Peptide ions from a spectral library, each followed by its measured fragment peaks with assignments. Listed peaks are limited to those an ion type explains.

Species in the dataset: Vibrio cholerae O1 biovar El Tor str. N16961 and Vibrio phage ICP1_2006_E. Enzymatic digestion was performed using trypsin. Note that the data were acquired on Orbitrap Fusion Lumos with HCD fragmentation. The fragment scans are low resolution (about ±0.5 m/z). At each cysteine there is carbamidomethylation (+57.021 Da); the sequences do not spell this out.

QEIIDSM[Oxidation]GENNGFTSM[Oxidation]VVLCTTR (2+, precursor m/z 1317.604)
mass=175.1 | rel=543 | ann=y1
mass=230.0 | rel=536 | ann=a2
mass=258.1 | rel=997 | ann=b2
mass=276.2 | rel=450 | ann=y2
mass=343.2 | rel=229 | ann=a3
mass=353.0 | rel=553 | ann=b3-H2O
mass=354.1 | rel=555 | ann=b3-NH3
mass=371.2 | rel=737 | ann=b3
mass=372.1 | rel=251 | ann=b3 13C
mass=377.1 | rel=440 | ann=y3
mass=467.1 | rel=259 | ann=b4-NH3
mass=520.1 | rel=313 | ann=y4-NH3
mass=537.1 | rel=888 | ann=y4
mass=538.1 | rel=202 | ann=y4 13C
mass=581.2 | rel=287 | ann=b5-H2O
mass=633.2 | rel=345 | ann=y5-NH3
mass=650.3 | rel=1000 | ann=y5
mass=749.2 | rel=852 | ann=y6
mass=750.3 | rel=371 | ann=y6 13C
mass=848.4 | rel=714 | ann=y7
mass=849.5 | rel=200 | ann=y7 13C
mass=1018.5 | rel=643 | ann=y18++
mass=1183.5 | rel=192 | ann=y10
mass=1552.6 | rel=439 | ann=b14
mass=1553.4 | rel=224 | ann=b14 13C
Estimated confidence: 0.99

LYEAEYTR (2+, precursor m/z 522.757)
mass=136.0 | rel=1000 | ann=immonium Y
mass=158.0 | rel=48 | ann=y1-NH3
mass=175.1 | rel=164 | ann=y1
mass=249.1 | rel=442 | ann=a2
mass=259.1 | rel=108 | ann=b2-H2O or y2-NH3
mass=276.1 | rel=60 | ann=y2
mass=277.1 | rel=81 | ann=b2
mass=422.2 | rel=78 | ann=y3-NH3
mass=423.2 | rel=20 | ann=y3-NH3 13C
mass=439.1 | rel=173 | ann=y3
mass=440.1 | rel=21 | ann=y3 13C
mass=551.1 | rel=23 | ann=y4-NH3
mass=568.2 | rel=95 | ann=y4
mass=569.2 | rel=18 | ann=y4 13C
mass=639.2 | rel=370 | ann=y5
mass=640.2 | rel=70 | ann=y5 13C
mass=750.2 | rel=120 | ann=y6-H2O
mass=768.2 | rel=551 | ann=y6
mass=931.3 | rel=213 | ann=y7
mass=932.2 | rel=66 | ann=y7 13C
Estimated confidence: 0.99

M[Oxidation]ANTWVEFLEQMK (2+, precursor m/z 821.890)
mass=147.0 | rel=367 | ann=y1
mass=159.1 | rel=344 | ann=immonium W
mass=191.0 | rel=1000 | ann=a2
mass=219.0 | rel=927 | ann=b2
mass=260.0 | rel=346 | ann=y2-H2O
mass=278.2 | rel=390 | ann=y2
mass=333.0 | rel=422 | ann=b3
mass=388.1 | rel=488 | ann=y3-H2O
mass=406.1 | rel=342 | ann=y3
mass=416.1 | rel=213 | ann=b4-H2O
mass=434.1 | rel=254 | ann=b4
mass=517.1 | rel=286 | ann=y4-H2O
mass=535.2 | rel=525 | ann=y4
mass=602.1 | rel=157 | ann=b5-H2O
mass=648.2 | rel=540 | ann=y5
mass=795.3 | rel=463 | ann=y6
mass=796.3 | rel=173 | ann=y6 13C
mass=924.3 | rel=784 | ann=y7
mass=925.3 | rel=373 | ann=y7 13C
mass=1023.3 | rel=495 | ann=y8
mass=1024.4 | rel=202 | ann=y8 13C
mass=1209.4 | rel=294 | ann=y9
Estimated confidence: 0.99